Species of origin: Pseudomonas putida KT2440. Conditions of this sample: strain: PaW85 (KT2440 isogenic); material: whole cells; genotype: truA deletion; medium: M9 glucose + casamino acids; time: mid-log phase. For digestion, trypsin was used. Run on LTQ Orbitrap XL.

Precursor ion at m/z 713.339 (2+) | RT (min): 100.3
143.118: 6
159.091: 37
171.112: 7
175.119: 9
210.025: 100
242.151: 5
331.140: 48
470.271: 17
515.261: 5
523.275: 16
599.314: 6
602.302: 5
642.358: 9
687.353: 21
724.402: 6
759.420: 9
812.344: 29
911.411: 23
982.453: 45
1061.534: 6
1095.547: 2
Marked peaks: int(AV-CO) at 143.118, Imm-W at 159.091, int(AV) at 171.112, y1 at 175.119, b3 at 331.140, b5 at 515.261, y4 at 523.275, y6 at 812.344, y7 at 911.411, y8 at 982.453, y9 at 1095.547
Peptide call: SGWIAVC(cam)EPNHR - 99%
PTMs: carbamidomethylation on C7
Theoretical neutral mass: 1424.6619 Da
Matched intensity: 55%
Bonds covered: 6 of 11
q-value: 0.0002
From protein: Transcriptional regulator, Cro/CI family (PP_3896, Q88G30)
Location: 136-147
Protein's organism: Pseudomonas putida
Measured neutral mass: 1424.663 Da
Order not fixed by the main ion series: S1-W3, C7-E8, P9-H11